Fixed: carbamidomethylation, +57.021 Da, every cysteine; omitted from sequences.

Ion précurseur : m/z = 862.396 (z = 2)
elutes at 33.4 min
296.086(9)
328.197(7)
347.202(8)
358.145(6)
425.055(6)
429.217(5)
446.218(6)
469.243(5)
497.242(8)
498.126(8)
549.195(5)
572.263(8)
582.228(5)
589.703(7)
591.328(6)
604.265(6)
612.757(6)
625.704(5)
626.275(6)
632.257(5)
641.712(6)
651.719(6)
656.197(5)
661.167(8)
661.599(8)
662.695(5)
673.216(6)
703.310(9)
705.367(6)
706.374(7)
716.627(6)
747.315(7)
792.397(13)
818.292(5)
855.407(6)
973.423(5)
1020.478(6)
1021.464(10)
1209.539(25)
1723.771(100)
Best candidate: SEGGALGMGGN(+0.98)SGGLMTAR
Reliability: 85%
Mods: deamidation on N11; Chemical formula: C67H114N22O27S2; Calculated mass: 1722.7665 Da; Explained intensity: 51%; Bond coverage: 7 of 18; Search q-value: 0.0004; Taxon: Caulobacter vibrioides; Measured neutral mass: 1722.777 Da; Residues whose order the peaks leave open: S1-L6, G9-N11, L15-M16, T17-R19
Explained peaks:
ion	m/z
y3	347.20
y5	591.33
y7	705.37
y8	792.40
y11	1021.46
y13	1209.54
b7	572.26
b8	703.31
b6-H2O	497.24
prec	1723.77

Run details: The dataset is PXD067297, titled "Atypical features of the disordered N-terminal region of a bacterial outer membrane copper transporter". This one is from Caulobacter vibrioides NA1000. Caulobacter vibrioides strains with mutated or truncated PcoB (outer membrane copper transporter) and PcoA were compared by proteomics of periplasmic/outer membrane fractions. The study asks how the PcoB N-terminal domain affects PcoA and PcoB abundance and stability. Experimental condition: strain: NA1000; medium: PYE. The proteins were cleaved with trypsin. Which instrument? timsTOF Pro.